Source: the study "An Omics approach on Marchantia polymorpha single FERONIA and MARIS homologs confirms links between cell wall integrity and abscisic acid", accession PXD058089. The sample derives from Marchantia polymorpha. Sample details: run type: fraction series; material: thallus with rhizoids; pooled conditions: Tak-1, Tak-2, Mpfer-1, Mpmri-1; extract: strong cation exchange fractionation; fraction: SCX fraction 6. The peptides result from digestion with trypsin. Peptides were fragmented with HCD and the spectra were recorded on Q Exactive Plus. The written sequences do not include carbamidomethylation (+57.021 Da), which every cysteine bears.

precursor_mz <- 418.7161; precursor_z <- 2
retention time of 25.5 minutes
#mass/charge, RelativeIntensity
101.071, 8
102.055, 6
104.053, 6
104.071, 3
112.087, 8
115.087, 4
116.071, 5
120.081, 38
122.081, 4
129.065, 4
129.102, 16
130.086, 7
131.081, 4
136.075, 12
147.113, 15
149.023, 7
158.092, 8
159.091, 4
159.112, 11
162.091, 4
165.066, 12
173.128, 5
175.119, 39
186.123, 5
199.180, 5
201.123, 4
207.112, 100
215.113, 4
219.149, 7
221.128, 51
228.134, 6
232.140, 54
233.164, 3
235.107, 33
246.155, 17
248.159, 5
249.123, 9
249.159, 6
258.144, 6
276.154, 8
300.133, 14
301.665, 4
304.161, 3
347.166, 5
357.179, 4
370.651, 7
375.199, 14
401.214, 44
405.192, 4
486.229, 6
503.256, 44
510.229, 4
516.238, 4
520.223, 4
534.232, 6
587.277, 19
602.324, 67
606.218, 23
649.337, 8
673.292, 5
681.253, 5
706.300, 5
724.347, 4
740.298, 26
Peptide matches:
* SFVQEAR - confident
Modified residues: none
Formula: C36H57N11O12
Mass error: -1.4 ppm
Matched intensity: 45%
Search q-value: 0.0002
Measured neutral mass: 835.418 Da
Order not fixed by the main ion series: S1-F2
Peaks accounted for: 175.119 = y1+ +R, 246.155 = y2+ +A, 375.199 = y3+ +E, 503.256 = y4+ +Q, 602.324 = y5+ +V, 301.665 = y5++, 235.107 = b2+ +SF, 158.092 = y1-NH3+, 486.229 = y4-NH3+, 207.112 = a2+, 228.134 = internal-VQ, 357.179 = internal-VQE, 101.071 = immonium Q, 102.055 = immonium E, 112.087 = immonium R-NH3, 120.081 = immonium F